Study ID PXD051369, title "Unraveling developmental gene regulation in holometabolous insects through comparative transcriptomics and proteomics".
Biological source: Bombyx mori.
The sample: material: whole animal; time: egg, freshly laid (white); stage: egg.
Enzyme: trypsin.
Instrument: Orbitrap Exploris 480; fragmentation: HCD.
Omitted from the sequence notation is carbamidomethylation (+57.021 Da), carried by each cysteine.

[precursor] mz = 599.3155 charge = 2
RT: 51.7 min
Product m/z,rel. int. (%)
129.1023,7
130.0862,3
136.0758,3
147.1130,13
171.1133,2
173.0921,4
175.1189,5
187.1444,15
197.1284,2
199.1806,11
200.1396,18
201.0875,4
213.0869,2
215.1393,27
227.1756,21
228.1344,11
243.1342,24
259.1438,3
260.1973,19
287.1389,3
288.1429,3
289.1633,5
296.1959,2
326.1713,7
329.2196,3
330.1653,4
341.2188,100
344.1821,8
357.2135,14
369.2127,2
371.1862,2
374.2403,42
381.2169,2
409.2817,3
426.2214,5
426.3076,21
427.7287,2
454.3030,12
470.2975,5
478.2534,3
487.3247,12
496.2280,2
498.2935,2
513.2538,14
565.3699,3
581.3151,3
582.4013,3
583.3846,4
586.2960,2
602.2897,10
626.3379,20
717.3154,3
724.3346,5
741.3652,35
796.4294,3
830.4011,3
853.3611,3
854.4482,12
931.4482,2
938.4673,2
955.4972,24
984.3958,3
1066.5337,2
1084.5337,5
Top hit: LETIDLSHNR
Reliability: high, 99%
Formula: C50H84N16O18
Calculated mass: 1196.6149 Da
Backbone bonds with an ion: 9 of 9
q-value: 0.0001
From protein: Uncharacterized protein (A0A8R1WG48)
Organism: Bombyx mori
Measured neutral mass: 1196.616 Da
Peaks accounted for:
- y1, 175.12
- a2, 215.14
- b2, 243.13
- y2, 289.16
- b3-H2O, 326.17
- int TID, 330.17
- b3, 344.18
- y6(2+), 371.19
- y3, 426.22
- y7(2+), 427.73
- y8(2+), 478.25
- y4-NH3, 496.23
- y4, 513.25
- y5, 626.34
- y6-NH3, 724.33
- y6, 741.37
- y7, 854.45
- y8-NH3, 938.47
- y8, 955.50
- y9-H2O, 1066.53
- y9, 1084.53